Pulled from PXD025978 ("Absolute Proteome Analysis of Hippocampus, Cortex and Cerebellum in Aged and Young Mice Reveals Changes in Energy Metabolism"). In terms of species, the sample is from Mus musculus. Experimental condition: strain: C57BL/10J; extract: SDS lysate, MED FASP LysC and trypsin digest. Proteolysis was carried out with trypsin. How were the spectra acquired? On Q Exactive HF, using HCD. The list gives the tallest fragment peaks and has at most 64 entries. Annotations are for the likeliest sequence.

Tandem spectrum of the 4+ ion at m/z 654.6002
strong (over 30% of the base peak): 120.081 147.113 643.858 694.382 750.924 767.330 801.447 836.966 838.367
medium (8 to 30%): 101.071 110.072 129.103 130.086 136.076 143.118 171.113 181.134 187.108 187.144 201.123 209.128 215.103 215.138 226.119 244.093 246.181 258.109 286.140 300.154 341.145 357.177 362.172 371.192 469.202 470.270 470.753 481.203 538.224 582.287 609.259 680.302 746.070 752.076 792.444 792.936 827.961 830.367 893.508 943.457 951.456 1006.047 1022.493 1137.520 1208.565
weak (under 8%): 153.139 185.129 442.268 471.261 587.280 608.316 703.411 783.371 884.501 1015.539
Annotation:
| m/z | ion |
|---|---|
| 147.113 | y1 +K |
| 246.181 | y2 +V |
| 643.858 | y12++ |
| 694.382 | y13++ +T |
| 750.924 | y14++ +L |
| 801.447 | y15++ +T |
| 836.966 | y16++ +A |
| 893.508 | y17++ +L |
| 752.076 | y21+++ |
| 215.103 | b2 +VD |
| 362.172 | b3 +F |
| 587.280 | b5 +PQ |
| 830.367 | b7 +DQ |
| 943.457 | b8 +L |
| 129.103 | y1-H2O |
| 130.086 | y1-NH3 |
| 792.444 | y15-H2O++ |
| 792.936 | y15-NH3++ |
| 827.961 | y16-H2O++ |
| 884.501 | y17-H2O++ |
| 1006.047 | y19-H2O++ |
| 187.108 | a2 |
| 185.129 | int(LA) |
| 187.144 | int(TL-CO) |
| 215.138 | int(TL) |
| 226.119 | int(PQ) |
| 244.093 | int(QD) |
| 258.109 | int(QE) |
| 341.145 | int(PQD) |
| 357.177 | int(DQL) |
| 371.192 | int(IQE) |
| 469.202 | int(PQDQ) |
| 582.287 | int(PQDQL) |
| 101.071 | Imm-Q |
| 120.081 | Imm-F |
Proposed peptide: VDFPQDQLATLTGRIQEAGTEVVK 99%
Modifications: none | Formula: C114H187N31O39 | Error: +4.4 ppm | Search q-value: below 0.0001 | Neutral mass: 2614.372 Da | Order not fixed by the main ion series: V1-D2, P4-Q5, D6-Q7, G13-V22